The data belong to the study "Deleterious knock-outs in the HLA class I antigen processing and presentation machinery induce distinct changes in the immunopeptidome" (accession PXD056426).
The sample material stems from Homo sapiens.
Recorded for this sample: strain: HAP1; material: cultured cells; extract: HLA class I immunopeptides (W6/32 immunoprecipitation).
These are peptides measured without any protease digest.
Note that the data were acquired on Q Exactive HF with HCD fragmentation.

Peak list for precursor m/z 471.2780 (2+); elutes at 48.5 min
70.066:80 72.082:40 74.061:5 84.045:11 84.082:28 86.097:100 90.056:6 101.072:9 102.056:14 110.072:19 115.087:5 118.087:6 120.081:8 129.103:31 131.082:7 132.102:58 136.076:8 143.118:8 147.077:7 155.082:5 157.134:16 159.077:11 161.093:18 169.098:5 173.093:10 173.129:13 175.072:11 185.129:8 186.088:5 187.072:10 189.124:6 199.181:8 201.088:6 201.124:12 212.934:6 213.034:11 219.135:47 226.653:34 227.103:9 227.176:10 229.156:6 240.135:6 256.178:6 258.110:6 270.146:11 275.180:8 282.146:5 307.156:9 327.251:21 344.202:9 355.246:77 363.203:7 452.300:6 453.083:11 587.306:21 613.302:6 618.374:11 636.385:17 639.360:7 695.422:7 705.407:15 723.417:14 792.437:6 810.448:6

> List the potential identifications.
{"RVVPPSSSL": 0.99}

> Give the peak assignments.
P immonium = 70.066 | V immonium = 72.082 | L/I immonium = 86.097 | y1 = 132.102 | int SS-CO = 147.077 | int SS = 175.072 | y2-H2O = 201.124 | y2 = 219.135 | b4^2 = 226.653 | b2 = 256.178 | b5^2 = 275.180 | int PPS = 282.146 | a3 = 327.251 | b3 = 355.246 | b4 = 452.300 | y6 = 587.306 | b6-H2O = 618.374 | b6 = 636.385 | a7 = 695.422 | b7-H2O = 705.407 | b7 = 723.417 | b8-H2O = 792.437 | b8 = 810.448

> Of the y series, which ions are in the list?
y1, y2 and y6.